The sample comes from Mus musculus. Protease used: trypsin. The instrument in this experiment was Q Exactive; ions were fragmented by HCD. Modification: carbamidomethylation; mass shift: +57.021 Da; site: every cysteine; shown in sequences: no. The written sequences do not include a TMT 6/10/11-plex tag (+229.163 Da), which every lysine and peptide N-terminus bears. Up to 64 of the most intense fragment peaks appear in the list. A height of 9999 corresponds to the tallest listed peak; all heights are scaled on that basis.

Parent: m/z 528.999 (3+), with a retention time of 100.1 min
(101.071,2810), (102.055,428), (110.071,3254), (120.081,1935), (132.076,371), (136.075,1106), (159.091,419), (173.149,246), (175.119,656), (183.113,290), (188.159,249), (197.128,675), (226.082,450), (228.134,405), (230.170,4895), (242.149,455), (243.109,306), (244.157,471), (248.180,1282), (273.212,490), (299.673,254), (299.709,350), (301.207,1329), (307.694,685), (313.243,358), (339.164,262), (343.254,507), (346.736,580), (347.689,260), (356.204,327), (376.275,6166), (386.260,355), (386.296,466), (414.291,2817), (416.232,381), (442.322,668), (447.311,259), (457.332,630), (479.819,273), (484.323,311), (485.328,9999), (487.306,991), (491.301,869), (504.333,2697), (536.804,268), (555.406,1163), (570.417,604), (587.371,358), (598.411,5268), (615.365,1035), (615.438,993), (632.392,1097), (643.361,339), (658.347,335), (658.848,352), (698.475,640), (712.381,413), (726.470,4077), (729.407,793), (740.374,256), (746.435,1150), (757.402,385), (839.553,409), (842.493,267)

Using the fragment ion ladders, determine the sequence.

Precursor at m/z 528.999 and 3+, hence neutral mass 1583.975 Da.

y fragments, read from the C-terminus, starting with one water and one proton (19.018):
y1 376.275: +357.257 = K(+229.16)
y2 504.333: +128.058 = Q
y3 632.392: +128.059 = Q
y4 746.435: +114.043 = N
MH+ minus the last y ion: 838.55 = unidentified residues

Here is the b series, read from the N-terminus and starting from a proton (1.007):
b1 301.207: +300.200 = A with the terminal +229.16
b2 414.291: +113.084 = L/I
b3 485.328: +71.037 = A
b4 598.411: +113.083 = L/I
b5 726.470: +128.059 = Q
b6 839.553: +113.083 = L/I

Assigned peptide ALALQLNQQK, theoretical mass 1583.976 Da. The mass differences alone cannot distinguish L from I.

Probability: 99%
Labelled peaks:
mz,ion
376.28,y1
504.33,y2
632.39,y3
746.44,y4
301.21,b1
414.29,b2
485.33,b3
598.41,b4
726.47,b5
839.55,b6
487.31,y2-NH3
244.16,y2-NH3^2+
615.37,y3-NH3
729.41,y4-NH3
842.49,y5-NH3
273.21,a1
386.30,a2
457.33,a3
570.42,a4
698.48,a5
228.13,LN internal
242.15,LQ internal
243.11,NQ internal
101.07,immonium Q
230.17,cleaved tag